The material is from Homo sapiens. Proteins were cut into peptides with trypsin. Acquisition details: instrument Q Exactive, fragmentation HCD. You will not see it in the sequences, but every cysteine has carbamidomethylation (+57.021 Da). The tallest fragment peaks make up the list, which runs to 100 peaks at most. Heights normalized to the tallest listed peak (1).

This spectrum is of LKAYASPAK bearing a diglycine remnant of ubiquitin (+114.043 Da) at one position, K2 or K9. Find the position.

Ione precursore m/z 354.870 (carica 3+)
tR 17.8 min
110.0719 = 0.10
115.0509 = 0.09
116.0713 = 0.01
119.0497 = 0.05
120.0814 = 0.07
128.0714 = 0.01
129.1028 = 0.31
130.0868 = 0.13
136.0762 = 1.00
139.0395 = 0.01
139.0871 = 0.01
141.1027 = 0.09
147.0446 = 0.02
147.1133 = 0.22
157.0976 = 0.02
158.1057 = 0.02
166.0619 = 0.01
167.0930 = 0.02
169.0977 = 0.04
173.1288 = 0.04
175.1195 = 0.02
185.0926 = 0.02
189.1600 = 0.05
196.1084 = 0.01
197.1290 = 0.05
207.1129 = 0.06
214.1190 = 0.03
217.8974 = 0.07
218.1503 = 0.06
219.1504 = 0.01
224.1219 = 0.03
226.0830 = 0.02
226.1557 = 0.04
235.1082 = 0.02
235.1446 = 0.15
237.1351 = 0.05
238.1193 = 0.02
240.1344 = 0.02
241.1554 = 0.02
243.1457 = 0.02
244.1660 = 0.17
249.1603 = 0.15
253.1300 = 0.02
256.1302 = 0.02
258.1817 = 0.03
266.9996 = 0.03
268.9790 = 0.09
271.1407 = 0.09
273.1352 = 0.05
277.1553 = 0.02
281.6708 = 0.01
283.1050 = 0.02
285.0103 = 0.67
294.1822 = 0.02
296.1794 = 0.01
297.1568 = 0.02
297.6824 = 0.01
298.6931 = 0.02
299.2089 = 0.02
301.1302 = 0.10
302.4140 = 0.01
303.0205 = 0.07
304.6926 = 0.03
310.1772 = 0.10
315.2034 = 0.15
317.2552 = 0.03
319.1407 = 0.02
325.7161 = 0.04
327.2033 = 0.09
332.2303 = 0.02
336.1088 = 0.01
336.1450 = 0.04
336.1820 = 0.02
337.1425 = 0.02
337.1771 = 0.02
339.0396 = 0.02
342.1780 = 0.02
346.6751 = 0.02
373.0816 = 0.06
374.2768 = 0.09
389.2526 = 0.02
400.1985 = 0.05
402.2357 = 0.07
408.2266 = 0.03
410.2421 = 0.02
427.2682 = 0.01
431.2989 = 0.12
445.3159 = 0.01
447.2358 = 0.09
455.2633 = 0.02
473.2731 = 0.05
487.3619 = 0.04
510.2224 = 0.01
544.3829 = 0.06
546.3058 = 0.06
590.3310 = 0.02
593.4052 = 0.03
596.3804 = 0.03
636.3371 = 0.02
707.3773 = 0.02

The ions y1 at 147.1133, y3 at 315.2034 and y4 at 402.2357 fit K2 and not K9. It is on K2, making the peptide LK(gg)AYASPAK.

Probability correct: 99%
Peak assignments: 136.0762: imm Y, 129.1028: y1-H2O, 147.1133: y1, 315.2034: y3, 130.0868: y1-NH3, 402.2357: y4, 218.1503: y2, 473.2731: y5, 158.1057: y3++, 410.2421: b3-NH3, 707.3773: y7, 636.3371: y6, 256.1302: int. ASP, 455.2633: y5-H2O, 238.1193: int. ASP-H2O, 590.3310: b4, 427.2682: b3